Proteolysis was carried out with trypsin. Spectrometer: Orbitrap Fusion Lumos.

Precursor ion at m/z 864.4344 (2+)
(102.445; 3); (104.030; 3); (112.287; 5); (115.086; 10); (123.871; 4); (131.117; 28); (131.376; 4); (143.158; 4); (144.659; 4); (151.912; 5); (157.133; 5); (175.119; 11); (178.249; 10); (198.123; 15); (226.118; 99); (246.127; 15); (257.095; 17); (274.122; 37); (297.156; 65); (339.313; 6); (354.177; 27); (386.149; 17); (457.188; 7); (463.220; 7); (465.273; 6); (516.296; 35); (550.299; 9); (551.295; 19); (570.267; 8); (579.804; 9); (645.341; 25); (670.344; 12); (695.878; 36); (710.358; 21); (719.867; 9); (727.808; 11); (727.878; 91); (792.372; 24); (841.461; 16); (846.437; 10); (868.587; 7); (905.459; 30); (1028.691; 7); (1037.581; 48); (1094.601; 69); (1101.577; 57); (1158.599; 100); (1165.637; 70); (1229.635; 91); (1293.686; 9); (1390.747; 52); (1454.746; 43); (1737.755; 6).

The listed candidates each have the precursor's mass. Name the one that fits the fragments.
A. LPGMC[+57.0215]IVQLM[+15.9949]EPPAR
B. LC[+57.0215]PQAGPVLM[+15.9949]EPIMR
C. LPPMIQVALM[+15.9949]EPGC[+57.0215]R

B - LC[+57.0215]PQAGPVLM[+15.9949]EPIMR.

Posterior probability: 99%
Assigned peaks:
1158.599: y10+
226.118: PQ internal
1229.635: y11+
727.878: y13++
1165.637: y11-CH4SO+
1094.601: y10-CH4SO+
297.156: PQA internal
1101.577: y9+
1390.747: y13-CH4SO+
1037.581: y9-CH4SO+
1454.746: y13+
274.122: b2+
695.878: y13-CH4SO++
516.296: y4+
905.459: y7+
354.177: PQAG internal
645.341: y5+
792.372: y6+
551.295: y9++
386.149: C[+57.0215]PQ internal
841.461: y7-CH4SO+
198.123: PQ-CO internal
246.127: a2+
670.344: y12-H2O++
175.119: y1+
579.804: y10++
550.299: PQAGPV internal
570.267: b5+
457.188: C[+57.0215]PQA internal